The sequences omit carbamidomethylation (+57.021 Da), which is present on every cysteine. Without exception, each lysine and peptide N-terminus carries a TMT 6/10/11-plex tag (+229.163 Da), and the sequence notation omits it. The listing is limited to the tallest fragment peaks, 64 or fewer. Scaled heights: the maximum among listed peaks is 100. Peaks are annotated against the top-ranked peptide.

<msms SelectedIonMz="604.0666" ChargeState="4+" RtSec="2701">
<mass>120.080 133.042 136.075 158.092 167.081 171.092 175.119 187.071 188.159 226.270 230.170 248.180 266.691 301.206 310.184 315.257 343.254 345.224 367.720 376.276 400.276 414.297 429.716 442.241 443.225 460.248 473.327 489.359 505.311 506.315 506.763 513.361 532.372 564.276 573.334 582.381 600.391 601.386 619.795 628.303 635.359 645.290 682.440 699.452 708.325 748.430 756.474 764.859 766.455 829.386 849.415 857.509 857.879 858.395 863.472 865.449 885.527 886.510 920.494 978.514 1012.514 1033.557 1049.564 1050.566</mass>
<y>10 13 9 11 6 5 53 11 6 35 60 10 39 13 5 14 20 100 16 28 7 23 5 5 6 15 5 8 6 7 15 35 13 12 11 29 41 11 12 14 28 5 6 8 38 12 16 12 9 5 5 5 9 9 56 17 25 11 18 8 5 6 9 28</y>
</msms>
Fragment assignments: y1 +R (175.119), y2 +K (532.372), y2²⁺ (266.691), y4²⁺ +SD (367.720), y6 +YD (1012.514), y6²⁺ (506.763), y7²⁺ +D (564.276), y8²⁺ +Q (628.303), y9²⁺ +C (708.325), y10²⁺ +I (764.859), y11²⁺ +E (829.386), y12²⁺ +G (857.879), b1 +A (301.206), b2 +L (414.297), b3 +V (513.361), b4 +S (600.391), b5 +V (699.452), b6 +G (756.474), b7 +E (885.527), y1-NH3 (158.092), y8-NH3²⁺ (619.795), b4-H2O (582.381), int. GE (187.071), imm(C(cam)) (133.042), imm(Y) (136.075), intact tag (230.170)
Proposed sequence: ALVSVGEICQDYDSDKR - 0.99
Mods: only the fixed ones | Molecular formula: C97[13C]8H171N25[15N]2O35S | Precursor mass error: +0.5 ppm | Matched intensity: 49% | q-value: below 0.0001 | Protein match: Copine-7 (CPNE7, Q9UBL6) | Residues: 416-432 | Organism: Homo sapiens | Neutral mass: 2412.237 Da | Residues whose order the peaks leave open: Y12-D13, S14-D15

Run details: The biological source of the sample is Homo sapiens. Sample details: strain: SaOS-2; material: osteosarcoma cells; tmt mix: MST4 overexpression and empty vector control, three replicates each. The proteins were cleaved with trypsin. Fragmentation by HCD; spectra measured on Orbitrap Fusion.